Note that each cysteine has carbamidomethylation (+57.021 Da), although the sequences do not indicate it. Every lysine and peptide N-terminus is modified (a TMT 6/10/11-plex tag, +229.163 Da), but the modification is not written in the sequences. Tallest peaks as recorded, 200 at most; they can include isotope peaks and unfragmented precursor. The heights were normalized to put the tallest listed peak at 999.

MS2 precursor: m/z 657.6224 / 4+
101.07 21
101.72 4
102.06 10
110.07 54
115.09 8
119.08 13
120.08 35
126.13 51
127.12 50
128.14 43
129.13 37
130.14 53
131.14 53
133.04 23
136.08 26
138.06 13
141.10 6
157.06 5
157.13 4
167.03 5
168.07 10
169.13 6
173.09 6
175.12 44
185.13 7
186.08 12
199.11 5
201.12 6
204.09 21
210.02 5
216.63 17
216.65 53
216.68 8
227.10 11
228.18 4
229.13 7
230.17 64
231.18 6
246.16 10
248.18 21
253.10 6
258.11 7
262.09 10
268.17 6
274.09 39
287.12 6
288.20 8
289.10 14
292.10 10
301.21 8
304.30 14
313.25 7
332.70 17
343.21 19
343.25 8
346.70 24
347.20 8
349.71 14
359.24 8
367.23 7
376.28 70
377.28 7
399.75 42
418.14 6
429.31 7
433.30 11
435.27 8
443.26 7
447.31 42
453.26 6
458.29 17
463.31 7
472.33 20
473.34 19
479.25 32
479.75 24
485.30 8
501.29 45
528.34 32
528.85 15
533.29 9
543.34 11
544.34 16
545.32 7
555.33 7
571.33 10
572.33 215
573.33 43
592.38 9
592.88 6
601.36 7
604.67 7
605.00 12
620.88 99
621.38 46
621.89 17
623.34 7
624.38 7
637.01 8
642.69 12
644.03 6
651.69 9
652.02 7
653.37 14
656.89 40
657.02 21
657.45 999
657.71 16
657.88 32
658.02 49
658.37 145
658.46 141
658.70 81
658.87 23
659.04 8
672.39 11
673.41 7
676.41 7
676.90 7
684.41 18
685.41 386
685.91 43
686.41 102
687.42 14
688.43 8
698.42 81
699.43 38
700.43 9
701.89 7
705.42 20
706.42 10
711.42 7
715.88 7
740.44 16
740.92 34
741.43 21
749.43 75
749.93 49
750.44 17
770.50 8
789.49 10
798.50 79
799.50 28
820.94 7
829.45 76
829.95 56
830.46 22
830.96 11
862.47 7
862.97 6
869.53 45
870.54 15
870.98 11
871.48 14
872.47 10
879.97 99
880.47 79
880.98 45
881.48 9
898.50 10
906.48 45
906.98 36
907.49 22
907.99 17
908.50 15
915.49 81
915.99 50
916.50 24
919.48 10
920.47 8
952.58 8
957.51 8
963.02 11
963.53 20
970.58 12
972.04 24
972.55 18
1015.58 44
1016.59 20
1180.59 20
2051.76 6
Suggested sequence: AAEALLATCQEGQKPEILAR - almost certain
PTMs: only the fixed ones; Chemical formula: C108[13C]8H197N29[15N]2O35S; Matched intensity: 51%; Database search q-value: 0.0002; Organism: Rattus norvegicus; Measured neutral mass: 2626.460 Da; Residues the ladder does not order: A2-E3, Q10-E11
Peak annotations: 175.12 -> y(1) | 246.16 -> y(2) | 359.24 -> y(3) | 472.33 -> y(4) | 601.36 -> y(5) | 698.42 -> y(6) | 349.71 -> y(6)++ | 528.34 -> y(7)++ | 592.38 -> y(8)++ | 620.88 -> y(9)++ | 749.43 -> y(11)++ | 829.45 -> y(12)++ | 879.97 -> y(13)++ | 915.49 -> y(14)++ | 972.04 -> y(15)++ | 301.21 -> b(1) | 501.29 -> b(3) | 572.33 -> b(4) | 685.41 -> b(5) | 798.50 -> b(6) | 869.53 -> b(7) | 970.58 -> b(8) | 229.13 -> y(2)-NH3 | 676.41 -> y(10)-H2O++ | 676.90 -> y(10)-NH3++ | 740.44 -> y(11)-H2O++ | 740.92 -> y(11)-NH3++ | 820.94 -> y(12)-NH3++ | 870.98 -> y(13)-H2O++ | 906.48 -> y(14)-H2O++ | 963.02 -> y(15)-H2O++ | 963.53 -> y(15)-NH3++ | 952.58 -> b(8)-H2O | 770.50 -> a(6) | 653.37 -> precursor-NH3++++ | 157.13 -> AL-CO internal | 173.09 -> AT internal | 185.13 -> AL internal | 199.11 -> PE-CO internal | 227.10 -> PE internal | 258.11 -> QE internal | 262.09 -> TC internal | 289.10 -> CQ internal | 418.14 -> CQE internal | 672.39 -> EGQK internal | 101.07 -> Imm-Q | 102.06 -> Imm-E | 133.04 -> Imm-C(cam) | 230.17 -> cleaved tag | 126.13 -> tag reporter | 127.12 -> tag reporter | 128.14 -> tag reporter | 129.13 -> tag reporter | 130.14 -> tag reporter | 131.14 -> tag reporter | 231.18 -> cleaved tag M+1 | 573.33 -> b(4) M+1 | 592.88 -> y(8)++ M+1 | 621.38 -> y(9)++ M+1 | 621.89 -> y(9)++ M+2 | 686.41 -> b(5) M+1 | 687.42 -> b(5) M+2 | 699.43 -> y(6) M+1 | 700.43 -> y(6) M+2 | 741.43 -> y(11)-NH3++ M+1 | 749.93 -> y(11)++ M+1 | 750.44 -> y(11)++ M+2 | 799.50 -> b(6) M+1 | 829.95 -> y(12)++ M+1 | 830.46 -> y(12)++ M+2 | 830.96 -> y(12)++ M+3 | 870.54 -> b(7) M+1 | 871.48 -> y(13)-H2O++ M+1 | 880.47 -> y(13)++ M+1 | 880.98 -> y(13)++ M+2 | 881.48 -> y(13)++ M+3 | 906.98 -> y(14)-H2O++ M+1 | 907.49 -> y(14)-H2O++ M+2 | 907.99 -> y(14)-H2O++ M+3 | 915.99 -> y(14)++ M+1 | 916.50 -> y(14)++ M+2 | 972.55 -> y(15)++ M+1

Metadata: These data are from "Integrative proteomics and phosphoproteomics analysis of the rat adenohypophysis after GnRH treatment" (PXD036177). This sample is of Rattus norvegicus origin. Experimental condition: material: adenohypophysis; multiplexed conditions: negative control and GnRH (gonadorelin) treated. Protease used: trypsin. Acquired on Q Exactive HF with HCD.